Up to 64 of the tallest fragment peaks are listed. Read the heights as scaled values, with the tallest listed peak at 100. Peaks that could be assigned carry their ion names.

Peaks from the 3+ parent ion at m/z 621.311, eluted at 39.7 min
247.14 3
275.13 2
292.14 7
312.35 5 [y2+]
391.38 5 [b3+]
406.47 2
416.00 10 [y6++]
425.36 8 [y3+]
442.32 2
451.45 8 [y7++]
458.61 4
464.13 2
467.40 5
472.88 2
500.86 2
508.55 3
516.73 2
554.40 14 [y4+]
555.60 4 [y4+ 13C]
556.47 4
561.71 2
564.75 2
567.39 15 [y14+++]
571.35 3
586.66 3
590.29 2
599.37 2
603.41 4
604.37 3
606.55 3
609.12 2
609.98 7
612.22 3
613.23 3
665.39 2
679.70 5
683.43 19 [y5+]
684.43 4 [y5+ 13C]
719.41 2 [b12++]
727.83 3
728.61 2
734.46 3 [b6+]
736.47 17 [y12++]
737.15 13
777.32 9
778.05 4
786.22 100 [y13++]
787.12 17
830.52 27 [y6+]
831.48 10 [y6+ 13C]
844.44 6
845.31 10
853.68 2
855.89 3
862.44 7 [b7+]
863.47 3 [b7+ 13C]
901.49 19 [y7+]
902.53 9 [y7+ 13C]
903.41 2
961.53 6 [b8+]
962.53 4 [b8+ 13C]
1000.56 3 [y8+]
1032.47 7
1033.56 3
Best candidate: YKVNNDQVAFEELHR
Estimated confidence: 99%
Close rivals: none found
Formula: C82H124N24O26
Calculated mass: 1860.9119 Da
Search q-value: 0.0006
Precursor neutral mass: 1860.911 Da
Residues whose order the peaks leave open: N4-D6, H14-R15

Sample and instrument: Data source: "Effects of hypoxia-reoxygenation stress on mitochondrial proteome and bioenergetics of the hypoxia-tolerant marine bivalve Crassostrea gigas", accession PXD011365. Source species: Magallana gigas. Conditions of this sample: material: gill mitochondria. Digestion of the proteins employed trypsin. Fragmented by CID. Expect fragment mass errors of up to 0.5 m/z.